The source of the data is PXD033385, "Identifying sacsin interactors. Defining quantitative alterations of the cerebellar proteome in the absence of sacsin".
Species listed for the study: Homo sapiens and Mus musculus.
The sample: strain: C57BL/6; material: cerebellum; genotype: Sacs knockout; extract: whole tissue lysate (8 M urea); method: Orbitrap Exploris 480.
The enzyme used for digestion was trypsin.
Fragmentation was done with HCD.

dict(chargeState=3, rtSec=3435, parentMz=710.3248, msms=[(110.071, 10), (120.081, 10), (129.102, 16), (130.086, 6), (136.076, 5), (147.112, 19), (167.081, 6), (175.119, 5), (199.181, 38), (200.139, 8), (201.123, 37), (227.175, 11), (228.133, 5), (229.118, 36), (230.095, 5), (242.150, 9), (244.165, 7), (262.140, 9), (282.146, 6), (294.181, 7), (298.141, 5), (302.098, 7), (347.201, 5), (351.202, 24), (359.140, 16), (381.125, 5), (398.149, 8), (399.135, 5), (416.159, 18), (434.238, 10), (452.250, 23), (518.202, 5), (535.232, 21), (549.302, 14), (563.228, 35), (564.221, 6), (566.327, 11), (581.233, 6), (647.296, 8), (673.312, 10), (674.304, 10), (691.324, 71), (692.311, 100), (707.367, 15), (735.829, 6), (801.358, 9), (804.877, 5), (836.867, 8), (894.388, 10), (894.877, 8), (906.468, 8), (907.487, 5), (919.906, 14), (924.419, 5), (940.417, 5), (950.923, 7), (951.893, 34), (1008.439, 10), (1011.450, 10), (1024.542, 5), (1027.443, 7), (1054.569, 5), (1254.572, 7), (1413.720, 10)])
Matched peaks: y1 at 175.119, y3 at 347.201, y7 at 924.419, y8 at 1011.450, y10 at 1254.572, y14^2 at 836.867, y15^2 at 894.388, y16^2 at 951.893, y17^2 at 1008.439, b2 at 227.175, a2 at 199.181, imm F at 120.081
Peptide: LLDDAM(+15.99)EADKSDEWFATR, probability 90%
PTMs: oxidation on M6
Chemical formula: C91H137N23O34S
Error: +5.0 ppm
Taxon: Mus musculus
Neutral mass: 2127.953 Da
Residues whose order the peaks leave open: A5-A8, D9-K10, D12-F15, A16-T17